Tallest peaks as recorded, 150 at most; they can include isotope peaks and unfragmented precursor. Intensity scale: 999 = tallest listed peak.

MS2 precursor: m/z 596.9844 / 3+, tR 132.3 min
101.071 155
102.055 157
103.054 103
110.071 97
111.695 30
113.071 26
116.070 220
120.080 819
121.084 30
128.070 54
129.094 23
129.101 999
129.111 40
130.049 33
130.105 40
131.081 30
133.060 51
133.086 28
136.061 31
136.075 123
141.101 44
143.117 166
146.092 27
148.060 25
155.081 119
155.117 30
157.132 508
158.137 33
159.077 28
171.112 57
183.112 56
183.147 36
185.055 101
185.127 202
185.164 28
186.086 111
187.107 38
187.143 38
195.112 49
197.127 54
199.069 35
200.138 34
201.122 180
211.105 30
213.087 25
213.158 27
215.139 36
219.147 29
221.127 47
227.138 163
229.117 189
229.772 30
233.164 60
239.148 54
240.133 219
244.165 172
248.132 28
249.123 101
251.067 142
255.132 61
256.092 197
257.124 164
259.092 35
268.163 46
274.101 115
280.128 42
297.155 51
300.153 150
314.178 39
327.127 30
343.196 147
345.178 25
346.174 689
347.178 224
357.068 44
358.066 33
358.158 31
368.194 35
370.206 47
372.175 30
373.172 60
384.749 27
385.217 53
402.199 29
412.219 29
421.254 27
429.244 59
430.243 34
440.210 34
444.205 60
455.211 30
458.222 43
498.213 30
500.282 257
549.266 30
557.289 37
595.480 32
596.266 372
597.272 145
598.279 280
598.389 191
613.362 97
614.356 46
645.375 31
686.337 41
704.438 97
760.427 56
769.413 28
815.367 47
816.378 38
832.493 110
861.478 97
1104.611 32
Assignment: AIDSAVEELTFIAGQKP (secure)
Mods: none | Elemental formula: C80H129N19O27 | Error: +0.5 ppm | Cleavages seen: 13 of 16 | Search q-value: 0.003 | Protein: Large ribosomal subunit protein uL5 (rplE, P12877) | Taxon: Bacillus subtilis | Precursor neutral mass: 1787.931 Da | Stretches of unproven order: A1-I2, S4-A5, G14-Q15
Annotated peaks: 120.080 = imm. F, 157.132 = a2, 500.282 = y5, 116.070 = y1, 185.127 = b2, 256.092 = internal DSA-H2O, 244.165 = y2, 257.124 = internal AGQ, 227.138 = y2-NH3, 102.055 = imm. E, 101.071 = imm. Q, 300.153 = b3, 274.101 = internal DSA, 613.362 = y6, 861.478 = y8, 373.172 = internal DSAV, 429.244 = y4, 760.427 = y7, 385.217 = internal AGQK, 370.206 = internal IAGQ, 815.367 = b8, 458.222 = b5, 686.337 = b7, 314.178 = internal GQK, 816.378 = b8 M+1, 557.289 = b6, 440.210 = b5-H2O, 430.243 = y4 M+1, 158.137 = a2 M+1, 358.158 = internal VEE, 121.084 = imm. F M+1, 372.175 = internal EEL, 412.219 = y4-NH3

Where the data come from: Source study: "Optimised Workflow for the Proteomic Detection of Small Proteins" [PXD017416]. Sampled organism(s): Bacillus subtilis subsp. subtilis str. 168. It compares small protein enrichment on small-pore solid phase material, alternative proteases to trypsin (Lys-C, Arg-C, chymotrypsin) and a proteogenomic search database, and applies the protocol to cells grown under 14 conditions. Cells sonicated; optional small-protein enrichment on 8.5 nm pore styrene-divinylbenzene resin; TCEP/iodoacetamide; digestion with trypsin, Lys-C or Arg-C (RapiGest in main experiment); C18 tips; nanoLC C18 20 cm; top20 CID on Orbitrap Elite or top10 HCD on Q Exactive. Proteolysis: trypsin. Fragmentation by HCD.